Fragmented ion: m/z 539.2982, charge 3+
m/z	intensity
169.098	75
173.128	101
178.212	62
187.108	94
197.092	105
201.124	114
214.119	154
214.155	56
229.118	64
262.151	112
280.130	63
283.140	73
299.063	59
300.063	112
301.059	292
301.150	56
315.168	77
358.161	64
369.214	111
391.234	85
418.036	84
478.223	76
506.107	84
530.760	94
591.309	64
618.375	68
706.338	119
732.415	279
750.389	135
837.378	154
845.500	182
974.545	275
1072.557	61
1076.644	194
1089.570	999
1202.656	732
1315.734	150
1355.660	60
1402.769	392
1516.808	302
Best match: VNSLIDELNARPFK
How sure: 99%
Alternative assignments: none
Precursor mass error: -0.1 ppm
Intensity explained: 68%
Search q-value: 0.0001
Precursor neutral mass: 1614.873 Da
Ion assignments:
- y3+, 391.234
- y5+, 618.375
- y6+, 732.415
- y7+, 845.500
- y8+, 974.545
- y9+, 1089.570
- y10+, 1202.656
- y11+, 1315.734
- y12+, 1402.769
- y13+, 1516.808
- b2+, 214.119
- b3+, 301.150
- y13-NH3++, 750.389
- b2-NH3+, 197.092
- b3-H2O+, 283.140
- internal SL-CO, 173.128
- internal SL, 201.124
- internal ID, 229.118
- internal NSL, 315.168
- internal IDE, 358.161

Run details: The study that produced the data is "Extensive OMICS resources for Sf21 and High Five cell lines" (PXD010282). Organisms in this study: Spodoptera frugiperda and Trichoplusia ni. Sample conditions: strain: High Five; material: cells; extract: tryptic peptides, high pH reversed-phase prefractionated; method: MaxQuant Andromeda peak list, HCD FTMS. The peptides come from proteins digested with trypsin. Note that fragments of known charge are reported as if singly charged.